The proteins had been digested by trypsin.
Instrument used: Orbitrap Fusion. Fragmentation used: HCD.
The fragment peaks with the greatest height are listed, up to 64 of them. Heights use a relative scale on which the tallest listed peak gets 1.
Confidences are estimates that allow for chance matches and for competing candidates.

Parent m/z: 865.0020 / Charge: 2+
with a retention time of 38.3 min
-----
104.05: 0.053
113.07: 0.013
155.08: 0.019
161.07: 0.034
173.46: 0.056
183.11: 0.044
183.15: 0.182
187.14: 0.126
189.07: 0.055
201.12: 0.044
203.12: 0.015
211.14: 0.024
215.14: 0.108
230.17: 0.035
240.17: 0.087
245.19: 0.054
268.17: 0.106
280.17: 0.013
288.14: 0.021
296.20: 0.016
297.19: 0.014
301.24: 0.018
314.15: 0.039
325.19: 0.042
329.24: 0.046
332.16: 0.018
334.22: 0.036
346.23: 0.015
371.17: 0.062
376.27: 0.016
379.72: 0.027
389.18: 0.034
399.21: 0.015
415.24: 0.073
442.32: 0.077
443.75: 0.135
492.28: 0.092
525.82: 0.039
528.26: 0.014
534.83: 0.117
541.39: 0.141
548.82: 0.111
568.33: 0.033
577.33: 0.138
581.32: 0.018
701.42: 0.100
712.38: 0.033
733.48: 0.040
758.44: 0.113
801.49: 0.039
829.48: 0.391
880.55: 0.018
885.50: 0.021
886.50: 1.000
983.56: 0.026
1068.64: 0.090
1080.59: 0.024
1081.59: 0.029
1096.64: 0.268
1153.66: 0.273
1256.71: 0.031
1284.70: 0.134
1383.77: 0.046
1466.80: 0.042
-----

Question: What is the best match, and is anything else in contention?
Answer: [+229.1629]-VLVC[+57.0215]GAGPIGMVTLL (99%)

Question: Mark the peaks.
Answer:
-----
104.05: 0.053 [Imm-M]
113.07: 0.013 [none]
155.08: 0.019 [internal GP]
161.07: 0.034 [internal GM-CO]
173.46: 0.056 [none]
183.11: 0.044 [internal VT-H2O]
183.15: 0.182 [internal PI-CO]
187.14: 0.126 [internal TL-CO]
189.07: 0.055 [internal GM]
201.12: 0.044 [internal VT]
203.12: 0.015 [none]
211.14: 0.024 [internal PI]
215.14: 0.108 [internal TL]
230.17: 0.035 [cleaved tag]
240.17: 0.087 [none]
245.19: 0.054 [y2]
268.17: 0.106 [internal GPI]
280.17: 0.013 [none]
288.14: 0.021 [internal GMV]
296.20: 0.016 [none]
297.19: 0.014 [none]
301.24: 0.018 [a1]
314.15: 0.039 [internal MVT-H2O]
325.19: 0.042 [internal GPIG]
329.24: 0.046 [b1]
332.16: 0.018 [internal MVT]
334.22: 0.036 [none]
346.23: 0.015 [y3]
371.17: 0.062 [none]
376.27: 0.016 [none]
379.72: 0.027 [none]
389.18: 0.034 [internal GMVT]
399.21: 0.015 [internal PIGM]
415.24: 0.073 [none]
442.32: 0.077 [b2]
443.75: 0.135 [none]
492.28: 0.092 [none]
525.82: 0.039 [none]
528.26: 0.014 [none]
534.83: 0.117 [none]
541.39: 0.141 [b3]
548.82: 0.111 [none]
568.33: 0.033 [none]
577.33: 0.138 [none]
581.32: 0.018 [none]
701.42: 0.100 [b4]
712.38: 0.033 [none]
733.48: 0.040 [none]
758.44: 0.113 [b5]
801.49: 0.039 [a6]
829.48: 0.391 [b6]
880.55: 0.018 [none]
885.50: 0.021 [none]
886.50: 1.000 [b7]
983.56: 0.026 [b8]
1068.64: 0.090 [a9]
1080.59: 0.024 [none]
1081.59: 0.029 [none]
1096.64: 0.268 [b9]
1153.66: 0.273 [b10]
1256.71: 0.031 [a11]
1284.70: 0.134 [b11]
1383.77: 0.046 [b12]
1466.80: 0.042 [b13-H2O]
-----

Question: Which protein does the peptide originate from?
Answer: Sorbitol dehydrogenase (SORD, Q00796), residues 176 to 190.

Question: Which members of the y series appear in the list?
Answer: y2 and y3.

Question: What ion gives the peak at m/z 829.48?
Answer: m/z 829.48 is due to b6, that is, the first 6 residues (VLVCGA), charge 1+.